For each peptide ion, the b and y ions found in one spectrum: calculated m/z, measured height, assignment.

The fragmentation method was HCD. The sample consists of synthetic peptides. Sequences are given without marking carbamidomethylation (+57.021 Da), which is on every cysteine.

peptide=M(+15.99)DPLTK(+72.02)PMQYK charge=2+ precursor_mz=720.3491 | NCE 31
- 147.113 40 y1
- 263.070 44 b2
- 310.176 22 y2
- 360.122 9 b3
- 438.235 11 y3
- 473.206 7 b4
- 484.250 3 y7++
- 574.254 11 b5
- 589.318 47 y9++
- 646.831 1 y10++
- 666.328 100 y5
- 774.370 6 b6
- 866.444 29 y6
- 967.492 28 y7
- 1002.463 1 b8
- 1080.576 16 y8
- 1130.522 5 b9
- 1177.629 28 y9

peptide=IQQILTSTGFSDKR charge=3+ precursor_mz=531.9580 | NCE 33
- 175.119 100 y1
- 242.150 31 b2
- 303.214 43 y2
- 370.208 6 b3
- 405.709 10 y7++
- 449.225 12 y8++
- 499.749 13 y9++
- 505.273 6 y4
- 556.291 9 y10++
- 612.833 5 y11++
- 652.341 7 y5
- 709.363 29 y6
- 710.378 7 b13++
- 810.410 22 y7
- 897.442 19 y8
- 998.490 31 y9
- 1111.574 22 y10

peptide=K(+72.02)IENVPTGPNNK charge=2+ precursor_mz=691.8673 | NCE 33
- 147.113 30 y1
- 261.156 4 y2
- 314.207 22 b2
- 443.250 11 b3
- 456.245 2 b8++
- 472.251 12 y4
- 529.273 17 y5
- 557.293 10 b4
- 630.321 7 y6
- 656.361 14 b5
- 727.373 100 y7
- 826.442 9 y8
- 940.485 11 y9
- 1069.527 35 y10
- 1182.611 9 y11

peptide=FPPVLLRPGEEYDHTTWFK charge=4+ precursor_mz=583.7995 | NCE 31
- 147.113 49 y1
- 245.128 83 b2
- 294.181 27 y2
- 312.152 5 y7+++
- 342.181 26 b3
- 412.263 7 b7++
- 467.725 4 y7++
- 503.893 5 y12+++
- 549.256 13 y8++
- 554.334 3 b5
- 581.308 14 y4
- 593.621 8 y14+++
- 613.777 3 y9++
- 618.312 4 b16+++
- 618.343 3 b11++
- 631.316 27 y15+++
- 664.339 25 y16+++
- 682.356 23 y5
- 696.690 100 y17+++
- 729.362 10 b18+++
- 755.336 4 y12++
- 819.415 32 y6
- 876.441 9 b15++
- 889.928 18 y14++
- 946.471 60 y15++
- 996.005 36 y16++
- 1044.531 17 y17++
- 1226.548 5 y9

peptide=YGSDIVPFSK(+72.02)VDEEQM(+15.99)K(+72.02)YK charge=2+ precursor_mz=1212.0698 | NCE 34
- 147.113 8 y1
- 221.092 31 b2
- 308.124 15 b3
- 310.176 12 y2
- 423.151 100 b4
- 510.292 25 y3
- 536.235 24 b5
- 635.304 6 b6
- 657.328 7 y4
- 785.386 15 y5
- 1043.471 9 y7
- 1158.498 14 y8
- 1257.567 6 y9
- 1788.836 9 y13

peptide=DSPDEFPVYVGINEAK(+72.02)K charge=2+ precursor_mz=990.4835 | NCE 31
- 147.113 23 y1
- 203.066 6 b2
- 300.119 7 b3
- 347.229 20 y2
- 418.266 9 y3
- 544.189 40 b5
- 547.298 11 y9++
- 547.309 11 y4
- 661.352 23 y5
- 691.257 16 b6
- 774.436 2 y6
- 788.310 1 b7
- 831.457 61 y7
- 887.378 5 b8
- 930.525 33 y8
- 1050.442 1 b9
- 1093.589 22 y9
- 1149.510 1 b10
- 1192.657 3 y10
- 1206.531 1 b11
- 1289.710 100 y11
- 1436.778 5 y12
- 1565.821 2 y13
- 1680.848 1 y14

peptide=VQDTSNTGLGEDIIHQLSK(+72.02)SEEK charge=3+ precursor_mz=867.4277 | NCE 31
- 147.113 49 y1
- 228.134 100 b2
- 276.155 25 y2
- 343.161 27 b3
- 444.209 18 b4
- 492.230 32 y4
- 531.241 3 b5
- 579.293 24 y9++
- 635.836 1 y10++
- 645.284 5 b6
- 692.378 28 y11++
- 746.332 4 b7
- 749.891 6 y12++
- 779.378 19 y6
- 814.412 3 y13++
- 842.923 17 y14++
- 854.910 4 b16++
- 892.462 40 y7
- 899.465 25 y15++
- 911.453 2 b17++
- 927.976 44 y16++
- 978.500 26 y17++
- 1020.521 36 y8
- 1035.521 5 y18++
- 1079.037 17 y19++
- 1102.501 2 b11
- 1129.561 24 y20++
- 1157.580 41 y9
- 1187.074 42 y21++
- 1227.585 3 b22++
- 1270.664 11 y10
- 1330.612 3 b13
- 1498.775 11 y12
- 1627.817 3 y13
- 1684.839 13 y14
- 1797.923 4 y15
- 1854.944 4 y16
- 1908.930 1 b18

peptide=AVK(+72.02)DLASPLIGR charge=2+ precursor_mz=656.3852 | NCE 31
- 171.113 38 b2
- 175.119 39 y1
- 232.140 45 y2
- 321.700 3 y6++
- 345.224 12 y3
- 371.229 47 b3
- 458.309 2 y4
- 486.256 30 b4
- 555.361 53 y5
- 571.332 26 y10++
- 599.340 11 b5
- 642.393 54 y6
- 713.430 83 y7
- 826.515 45 y8
- 941.541 100 y9
- 967.546 3 b9
- 1080.630 1 b10
- 1141.658 30 y10

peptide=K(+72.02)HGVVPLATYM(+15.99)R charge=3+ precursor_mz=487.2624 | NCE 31
- 175.119 10 y1
- 243.112 3 y3++
- 293.636 1 y4++
- 322.154 2 y2
- 329.155 1 y5++
- 338.182 4 b2
- 345.700 9 b6++
- 385.697 1 y6++
- 395.204 2 b3
- 402.242 14 b7++
- 434.223 1 y7++
- 437.761 1 b8++
- 485.218 2 y3
- 488.285 100 b9++
- 494.272 6 b4
- 586.265 4 y4
- 593.341 20 b5
- 657.302 7 y5
- 690.393 1 b6
- 770.387 1 y6
- 803.477 3 b7
- 867.439 1 y7
- 874.515 1 b8

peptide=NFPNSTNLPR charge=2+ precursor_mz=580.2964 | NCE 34
- 175.119 33 y1
- 262.119 6 b2
- 272.172 13 y2
- 359.171 4 b3
- 449.741 24 y8++
- 499.299 9 y4
- 600.346 8 y5
- 661.294 6 b6
- 687.378 31 y6
- 801.421 30 y7
- 898.474 100 y8